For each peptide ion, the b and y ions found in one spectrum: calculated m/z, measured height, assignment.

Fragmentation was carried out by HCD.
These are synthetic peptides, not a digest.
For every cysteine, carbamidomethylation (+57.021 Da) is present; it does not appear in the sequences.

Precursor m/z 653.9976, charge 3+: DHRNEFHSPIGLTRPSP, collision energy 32
116.071	15	y(1)
203.103	2	y(2)
253.093	7	b(2)
300.155	7	y(3)
326.644	6	b(5)++
400.178	7	b(6)++
409.194	3	b(3)
420.751	1	y(8)++
456.257	3	y(4)
468.707	56	b(7)++
469.277	39	y(9)++
512.223	67	b(8)++
512.793	6	y(10)++
523.237	2	b(4)
557.304	14	y(5)
560.750	10	b(9)++
581.322	4	y(11)++
617.292	7	b(10)++
645.802	5	b(11)++
652.280	20	b(5)
670.388	11	y(6)
727.410	86	y(7)
799.348	37	b(6)
830.919	1	b(14)++
840.494	30	y(8)
854.450	1	y(15)++
936.407	12	b(7)
937.547	100	y(9)
1023.439	10	b(8)
1161.637	1	y(11)

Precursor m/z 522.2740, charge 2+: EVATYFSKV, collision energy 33
118.086	10	y(1)
229.118	41	b(2)
246.181	88	y(2)
300.155	6	b(3)
322.176	6	y(5)++
333.213	100	y(3)
372.700	1	y(6)++
401.203	2	b(4)
480.282	94	y(4)
643.345	50	y(5)
744.393	25	y(6)
815.430	36	y(7)
914.498	1	y(8)

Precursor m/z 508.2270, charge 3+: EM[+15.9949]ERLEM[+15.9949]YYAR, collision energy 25
175.119	8	y(1)
205.113	4	y(3)++
246.156	26	y(2)
277.085	11	b(2)
281.618	1	b(4)++
286.645	6	y(4)++
338.160	1	b(5)++
360.163	16	y(5)++
402.681	2	b(6)++
409.219	60	y(3)
424.684	3	y(6)++
476.199	3	b(7)++
481.226	100	y(7)++
557.731	1	b(8)++
559.277	25	y(8)++
562.229	1	b(4)
572.283	83	y(4)
623.798	68	y(9)++
675.313	5	b(5)
697.316	9	y(10)++
719.318	34	y(5)
804.356	3	b(6)
848.361	8	y(6)
951.391	1	b(7)
961.445	2	y(7)

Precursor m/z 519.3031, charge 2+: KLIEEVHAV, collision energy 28
118.086	3	y(1)
189.123	15	y(2)
242.186	13	b(2)
326.182	27	y(3)
355.270	10	b(3)
398.714	2	y(7)++
425.245	100	b(7)++
425.251	100	y(4)
460.764	47	b(8)++
484.313	3	b(4)
554.293	7	y(5)
613.356	8	b(5)
683.336	25	y(6)
712.424	31	b(6)
796.420	71	y(7)
849.483	17	b(7)
909.504	44	y(8)
920.520	2	b(8)